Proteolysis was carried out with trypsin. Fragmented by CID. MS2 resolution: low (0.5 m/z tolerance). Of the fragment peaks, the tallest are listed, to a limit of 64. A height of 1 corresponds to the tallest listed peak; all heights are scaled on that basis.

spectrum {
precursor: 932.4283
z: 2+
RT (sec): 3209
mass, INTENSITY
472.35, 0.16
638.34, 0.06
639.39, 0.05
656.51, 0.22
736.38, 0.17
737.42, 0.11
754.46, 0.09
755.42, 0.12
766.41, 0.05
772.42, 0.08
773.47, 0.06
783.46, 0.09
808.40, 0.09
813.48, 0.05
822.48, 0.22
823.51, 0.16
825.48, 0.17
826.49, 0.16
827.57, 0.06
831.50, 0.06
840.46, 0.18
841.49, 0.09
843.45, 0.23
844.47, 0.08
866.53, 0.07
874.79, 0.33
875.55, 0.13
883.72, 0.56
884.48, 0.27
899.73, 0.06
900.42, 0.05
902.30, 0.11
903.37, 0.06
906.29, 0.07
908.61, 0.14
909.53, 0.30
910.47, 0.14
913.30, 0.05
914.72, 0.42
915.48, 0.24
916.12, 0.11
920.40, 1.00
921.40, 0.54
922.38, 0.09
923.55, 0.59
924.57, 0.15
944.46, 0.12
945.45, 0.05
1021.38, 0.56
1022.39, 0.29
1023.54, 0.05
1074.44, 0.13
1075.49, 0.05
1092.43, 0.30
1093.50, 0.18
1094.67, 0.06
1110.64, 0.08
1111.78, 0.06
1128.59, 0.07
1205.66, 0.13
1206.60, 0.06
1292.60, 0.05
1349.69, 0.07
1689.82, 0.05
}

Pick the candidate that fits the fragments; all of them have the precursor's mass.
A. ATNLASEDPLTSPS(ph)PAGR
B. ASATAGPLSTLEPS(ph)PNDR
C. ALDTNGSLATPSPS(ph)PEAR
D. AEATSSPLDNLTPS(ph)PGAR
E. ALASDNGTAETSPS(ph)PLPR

C. b and y ions matched to peaks: 2 for A, 1 for B, 16 for C, 1 for D and 3 for E.

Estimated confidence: fairly confident
Not ruled out: ALDTNGSLATPS(ph)PSPEAR [doubtful]
Fragment matches under the best match:
472.35 → y4
638.34 → y6-H3PO4
736.38 → y6
754.46 → b8-H2O
755.42 → b8-NH3
772.42 → b8
822.48 → y8-H3PO4
825.48 → b9-H2O
831.50 → y16-H2O++
840.46 → y16++
843.45 → b9
844.47 → b9 isotope
883.72 → precursor-H3PO4++
902.30 → y8-H2O
920.40 → y8
921.40 → y8 isotope
923.55 → precursor-H2O++
944.46 → b10
945.45 → b10 isotope
1021.38 → y9
1022.39 → y9 isotope
1074.44 → y10-H2O
1092.43 → y10
1093.50 → y10 isotope
1110.64 → b12-H2O
1111.78 → b12-H2O isotope
1128.59 → b12
1205.66 → y11
1206.60 → y11 isotope
1292.60 → y12
1349.69 → y13
1689.82 → b17